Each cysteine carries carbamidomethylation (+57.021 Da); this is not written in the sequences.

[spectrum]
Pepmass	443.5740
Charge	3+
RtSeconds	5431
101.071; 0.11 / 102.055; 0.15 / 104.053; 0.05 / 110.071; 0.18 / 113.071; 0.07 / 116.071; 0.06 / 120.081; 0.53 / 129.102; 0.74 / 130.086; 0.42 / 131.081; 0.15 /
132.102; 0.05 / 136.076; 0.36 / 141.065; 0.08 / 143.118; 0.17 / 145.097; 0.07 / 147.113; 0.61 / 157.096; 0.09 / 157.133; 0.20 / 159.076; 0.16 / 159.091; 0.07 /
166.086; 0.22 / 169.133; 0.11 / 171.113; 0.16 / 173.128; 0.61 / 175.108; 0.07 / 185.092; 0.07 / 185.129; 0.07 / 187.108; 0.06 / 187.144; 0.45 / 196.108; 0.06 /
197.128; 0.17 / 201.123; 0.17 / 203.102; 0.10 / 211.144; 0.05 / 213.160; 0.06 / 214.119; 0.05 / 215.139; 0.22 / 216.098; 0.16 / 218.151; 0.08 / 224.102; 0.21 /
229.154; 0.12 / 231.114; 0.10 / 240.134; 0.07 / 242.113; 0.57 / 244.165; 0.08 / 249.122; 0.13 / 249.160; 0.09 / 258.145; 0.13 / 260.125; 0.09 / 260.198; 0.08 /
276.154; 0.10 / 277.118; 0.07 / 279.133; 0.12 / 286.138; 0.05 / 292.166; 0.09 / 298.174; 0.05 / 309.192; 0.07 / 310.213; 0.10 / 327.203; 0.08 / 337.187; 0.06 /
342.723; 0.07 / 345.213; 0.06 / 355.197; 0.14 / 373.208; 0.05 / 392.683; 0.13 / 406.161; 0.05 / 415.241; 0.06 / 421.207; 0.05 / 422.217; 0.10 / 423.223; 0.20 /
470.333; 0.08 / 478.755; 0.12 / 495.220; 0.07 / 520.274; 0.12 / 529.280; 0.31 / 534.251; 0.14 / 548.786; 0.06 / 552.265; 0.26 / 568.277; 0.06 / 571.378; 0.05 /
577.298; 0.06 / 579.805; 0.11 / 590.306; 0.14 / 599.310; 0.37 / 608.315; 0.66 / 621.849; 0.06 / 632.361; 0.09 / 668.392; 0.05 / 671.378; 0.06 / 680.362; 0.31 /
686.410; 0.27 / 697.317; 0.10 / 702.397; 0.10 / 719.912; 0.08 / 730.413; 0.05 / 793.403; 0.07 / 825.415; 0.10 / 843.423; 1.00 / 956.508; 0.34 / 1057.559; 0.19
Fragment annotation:
* 147.11 = y1 +K
* 276.15 = y2 +E
* 423.22 = y3 +F
* 552.27 = y4 +E
* 680.36 = y5 +K
* 843.42 = y6 +Y
* 422.22 = y6++
* 956.51 = y7 +I
* 478.76 = y7++
* 1057.56 = y8 +T
* 529.28 = y8++
* 579.81 = y9++ +T
* 608.32 = y10++ +G
* 171.11 = b2 +LG
* 373.21 = b4 +TT
* 129.10 = y1-H2O
* 130.09 = y1-NH3
* 258.15 = y2-H2O
* 534.25 = y4-H2O
* 825.42 = y6-H2O
* 520.27 = y8-H2O++
* 599.31 = y10-H2O++
* 355.20 = b4-H2O
* 143.12 = a2
* 244.17 = a3
* 345.21 = a4
* 131.08 = GT-CO internal
* 141.07 = GT-H2O internal
* 159.08 = GT internal
* 175.11 = TT-CO internal
* 185.09 = TT-H2O internal
* 187.14 = TI-CO internal
* 197.13 = TI-H2O internal
* 203.10 = TT internal
* 215.14 = TI internal
* 242.11 = GTT-H2O internal
* 249.12 = EF-CO internal
* 260.13 = GTT internal
* 277.12 = EF internal
* 292.17 = YK internal
* 406.16 = EFE internal
* 421.21 = YKE internal
* 568.28 = YKEF internal
* 102.06 = immonium E
* 120.08 = immonium F
* 136.08 = immonium Y
Peptide: LGTTIYKEFEK
Assignment confidence: very high, 99%
Molecular formula: C62H97N13O19; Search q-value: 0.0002; Protein: Succinate--CoA ligase [ADP/GDP-forming] subunit alpha, mitochondrial (SUCLG1, P53597); Residues: 332-342; Protein's organism: Homo sapiens; Precursor neutral mass: 1327.700 Da

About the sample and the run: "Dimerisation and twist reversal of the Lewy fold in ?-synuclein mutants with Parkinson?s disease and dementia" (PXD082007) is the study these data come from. Organism: Homo sapiens. Sarkosyl-insoluble pellets dissolved in hexafluoroisopropanol, dried, reduced/alkylated in urea, digested with Lys-C then trypsin, desalted on C18/Poros R3 stage tips; label-free LC-MS/MS on Q Exactive Plus Orbitrap. Recorded for this sample: material: brain; extract: sarkosyl-insoluble fraction; method: label-free LC-MS/MS, Q Exactive Plus. Digestion protease: trypsin. The peptide ions were fragmented by HCD.